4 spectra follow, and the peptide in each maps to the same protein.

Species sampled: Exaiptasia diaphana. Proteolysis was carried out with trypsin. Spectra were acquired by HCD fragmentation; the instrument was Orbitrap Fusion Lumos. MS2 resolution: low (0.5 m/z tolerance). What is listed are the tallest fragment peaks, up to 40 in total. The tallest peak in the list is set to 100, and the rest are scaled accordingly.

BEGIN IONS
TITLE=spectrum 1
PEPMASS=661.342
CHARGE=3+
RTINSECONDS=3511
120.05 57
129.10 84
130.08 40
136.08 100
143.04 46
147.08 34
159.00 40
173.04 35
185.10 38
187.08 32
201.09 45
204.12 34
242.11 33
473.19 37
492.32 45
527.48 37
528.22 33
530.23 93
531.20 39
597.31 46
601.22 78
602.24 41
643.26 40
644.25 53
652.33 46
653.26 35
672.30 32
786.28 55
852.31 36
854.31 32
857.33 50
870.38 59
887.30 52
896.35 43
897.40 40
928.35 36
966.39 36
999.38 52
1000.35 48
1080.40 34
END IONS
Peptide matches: {"EAAGQATQLIAAANAAGPSNR": "99%"}
Peak annotations:
m/z 173.04: a2
m/z 201.09: b2
m/z 473.19: y4
m/z 492.32: b10^2
m/z 528.22: b6 or b11^2
m/z 530.23: y5
m/z 531.20: y5+i
m/z 601.22: y6
m/z 602.24: y6+i
m/z 672.30: y7
m/z 786.28: y8
m/z 852.31: b9-H2O
m/z 857.33: y9
m/z 870.38: b9
m/z 928.35: y10
m/z 999.38: y11

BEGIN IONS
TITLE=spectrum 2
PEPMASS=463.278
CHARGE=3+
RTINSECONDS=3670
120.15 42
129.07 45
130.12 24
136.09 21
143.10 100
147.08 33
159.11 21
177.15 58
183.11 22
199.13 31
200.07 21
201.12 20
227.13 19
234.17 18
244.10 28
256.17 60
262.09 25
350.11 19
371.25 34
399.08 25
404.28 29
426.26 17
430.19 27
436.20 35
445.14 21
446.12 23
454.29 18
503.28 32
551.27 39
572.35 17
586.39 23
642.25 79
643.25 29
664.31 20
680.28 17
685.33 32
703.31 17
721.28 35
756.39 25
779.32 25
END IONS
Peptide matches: {"ILAQATSSLVSGIK": "99%"}
Peak annotations:
m/z 129.07: y1-H2O
m/z 147.08: y1
m/z 159.11: y3^2
m/z 199.13: a2
m/z 227.13: b2
m/z 404.28: y4
m/z 426.26: b4
m/z 446.12: y9^2
m/z 503.28: y5
m/z 685.33: b7
m/z 703.31: y7

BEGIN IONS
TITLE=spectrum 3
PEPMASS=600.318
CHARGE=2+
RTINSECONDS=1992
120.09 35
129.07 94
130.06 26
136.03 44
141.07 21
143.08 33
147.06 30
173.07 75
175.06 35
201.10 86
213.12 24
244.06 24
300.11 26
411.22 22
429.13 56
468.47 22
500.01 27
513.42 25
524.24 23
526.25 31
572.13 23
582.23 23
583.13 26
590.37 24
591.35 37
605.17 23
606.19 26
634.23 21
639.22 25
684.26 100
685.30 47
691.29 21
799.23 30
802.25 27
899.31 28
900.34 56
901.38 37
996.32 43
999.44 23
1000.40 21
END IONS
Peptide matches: {"SLVTDPSAPNAK": "99%"}
Peak annotations:
m/z 129.07: y1-H2O
m/z 147.06: y1
m/z 173.07: a2
m/z 201.10: b2
m/z 300.11: b3
m/z 411.22: y4-H2O
m/z 429.13: y4
m/z 591.35: p-H2O^2
m/z 684.26: y7
m/z 685.30: y7+i
m/z 799.23: y8
m/z 900.34: y9
m/z 901.38: y9+i
m/z 999.44: y10

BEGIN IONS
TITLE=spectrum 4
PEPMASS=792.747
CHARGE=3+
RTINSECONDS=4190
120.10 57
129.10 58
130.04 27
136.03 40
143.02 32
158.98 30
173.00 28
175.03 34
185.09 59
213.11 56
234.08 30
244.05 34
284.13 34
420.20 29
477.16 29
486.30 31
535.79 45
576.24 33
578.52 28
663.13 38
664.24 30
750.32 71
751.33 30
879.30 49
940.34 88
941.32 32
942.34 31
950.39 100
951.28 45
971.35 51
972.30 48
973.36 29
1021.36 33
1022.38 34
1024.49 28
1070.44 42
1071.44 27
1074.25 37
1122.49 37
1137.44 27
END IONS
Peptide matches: {"LVAAAQSSQDVLATAAESSVGSVSK": "99%"}
Peak annotations:
m/z 129.10: y1-H2O
m/z 185.09: a2
m/z 213.11: b2
m/z 234.08: y2
m/z 284.13: b3
m/z 420.20: y4
m/z 477.16: y5
m/z 576.24: y6
m/z 750.32: y8
m/z 751.33: y8+i
m/z 879.30: y9
m/z 950.39: y10
m/z 951.28: y10+i
m/z 971.35: b10
m/z 1021.36: y11
m/z 1022.38: b22^2
m/z 1070.44: b11
m/z 1071.44: b11+i
m/z 1122.49: y12

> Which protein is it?
Talin (A0A913YQ65).